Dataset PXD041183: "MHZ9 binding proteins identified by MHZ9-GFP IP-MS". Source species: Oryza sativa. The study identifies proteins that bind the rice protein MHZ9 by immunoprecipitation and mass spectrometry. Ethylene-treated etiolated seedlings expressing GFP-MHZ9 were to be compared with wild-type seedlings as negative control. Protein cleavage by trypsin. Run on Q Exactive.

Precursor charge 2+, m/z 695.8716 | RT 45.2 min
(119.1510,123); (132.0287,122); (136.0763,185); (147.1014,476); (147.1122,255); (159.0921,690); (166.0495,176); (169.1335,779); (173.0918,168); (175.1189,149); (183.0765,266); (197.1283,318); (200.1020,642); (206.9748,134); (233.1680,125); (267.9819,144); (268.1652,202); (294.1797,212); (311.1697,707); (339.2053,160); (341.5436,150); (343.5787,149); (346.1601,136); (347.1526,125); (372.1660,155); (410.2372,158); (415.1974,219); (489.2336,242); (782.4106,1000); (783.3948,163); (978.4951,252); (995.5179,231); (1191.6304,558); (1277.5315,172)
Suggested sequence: AQPVNVPIYDFK, probability 0.90
Calculated monoisotopic mass: 1389.7293 Da
Mass error: -0.4 ppm
Matched intensity: 48%
Bonds covered: 5 of 11
Precursor neutral mass: 1389.729 Da
Residues whose order the peaks leave open: A1-Q2, P3-V4, N5-V6, P7-D10
Fragment annotation: 136.0763 [immonium Y], 147.1122 [y1+], 183.0765 [b2-NH3+], 200.1020 [b2+], 294.1797 [y2+], 311.1697 [PVN internal], 410.2372 [PVNV internal], 489.2336 [PIYD internal], 782.4106 [y6+], 978.4951 [y8-NH3+], 995.5179 [y8+], 1191.6304 [y10+]